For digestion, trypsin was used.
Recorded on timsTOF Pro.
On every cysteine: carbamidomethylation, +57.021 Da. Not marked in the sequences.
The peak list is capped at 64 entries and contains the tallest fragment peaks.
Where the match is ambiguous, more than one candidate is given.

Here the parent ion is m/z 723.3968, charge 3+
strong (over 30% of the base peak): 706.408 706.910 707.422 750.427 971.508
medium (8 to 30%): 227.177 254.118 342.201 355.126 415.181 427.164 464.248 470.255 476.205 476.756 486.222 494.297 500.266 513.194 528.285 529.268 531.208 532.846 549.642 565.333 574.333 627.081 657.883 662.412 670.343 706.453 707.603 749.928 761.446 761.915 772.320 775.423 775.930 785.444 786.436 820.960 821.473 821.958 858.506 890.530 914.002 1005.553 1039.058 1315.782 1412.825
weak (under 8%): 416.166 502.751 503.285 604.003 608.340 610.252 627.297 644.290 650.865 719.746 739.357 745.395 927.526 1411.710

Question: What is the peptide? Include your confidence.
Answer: LLDGEAASPPLVFLHGLFGSK (99%)

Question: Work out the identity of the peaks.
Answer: b_2 227.177; b_3 342.201; internal LDGE 415.181; y_9^2 503.285; y_6 608.340; y_12^2 657.883; b_7 670.343; y_13^2 706.408; y_13^2 13C 706.910; internal PLVFLH 707.422; b_8-H2O 739.357; y_7 745.395; y_14^2 749.928; y_14^2 13C 750.427; y_15^2 785.444; y_16^2 820.960; y_18^2 914.002; y_19^2 971.508; y_9 1005.553